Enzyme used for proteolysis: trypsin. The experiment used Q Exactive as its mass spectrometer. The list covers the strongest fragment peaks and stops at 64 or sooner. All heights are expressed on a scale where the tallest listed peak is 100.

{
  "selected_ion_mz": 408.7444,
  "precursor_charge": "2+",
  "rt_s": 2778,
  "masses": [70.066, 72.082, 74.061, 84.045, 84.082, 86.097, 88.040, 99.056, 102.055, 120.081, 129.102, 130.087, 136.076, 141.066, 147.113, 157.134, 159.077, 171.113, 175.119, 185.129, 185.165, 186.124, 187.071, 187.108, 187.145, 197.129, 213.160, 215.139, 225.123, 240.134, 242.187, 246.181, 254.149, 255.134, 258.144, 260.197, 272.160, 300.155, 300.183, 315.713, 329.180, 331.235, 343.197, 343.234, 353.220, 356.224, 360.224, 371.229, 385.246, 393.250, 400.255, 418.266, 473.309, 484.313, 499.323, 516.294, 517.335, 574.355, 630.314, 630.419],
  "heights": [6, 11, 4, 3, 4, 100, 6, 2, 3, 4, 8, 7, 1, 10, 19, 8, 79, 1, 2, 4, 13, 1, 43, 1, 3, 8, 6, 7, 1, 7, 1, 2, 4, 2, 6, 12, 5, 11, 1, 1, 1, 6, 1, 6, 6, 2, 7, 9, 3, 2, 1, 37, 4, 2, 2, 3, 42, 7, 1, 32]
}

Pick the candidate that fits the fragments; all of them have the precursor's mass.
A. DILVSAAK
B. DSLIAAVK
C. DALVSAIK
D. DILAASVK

C: DALVSAIK.

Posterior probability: 0.99
Matched peaks:
| m/z | ion |
|---|---|
| 72.08 | imm V |
| 84.08 | imm K-NH3 |
| 86.10 | imm L/I |
| 88.04 | a1 |
| 129.10 | y1-H2O |
| 130.09 | y1-NH3 |
| 147.11 | y1 |
| 157.13 | internal AL-CO |
| 159.08 | a2 |
| 185.13 | internal AL |
| 185.17 | internal LV-CO |
| 187.07 | b2 |
| 187.11 | internal VS |
| 213.16 | internal LV |
| 240.13 | internal VSA-H2O |
| 242.19 | y2-H2O |
| 258.14 | internal VSA |
| 260.20 | y2 |
| 272.16 | a3 |
| 300.16 | b3 |
| 315.71 | y6^2+ |
| 331.24 | y3 |
| 371.23 | internal ALVS |
| 400.26 | y4-H2O |
| 418.27 | y4 |
| 499.32 | y5-H2O |
| 517.34 | y5 |
| 630.42 | y6 |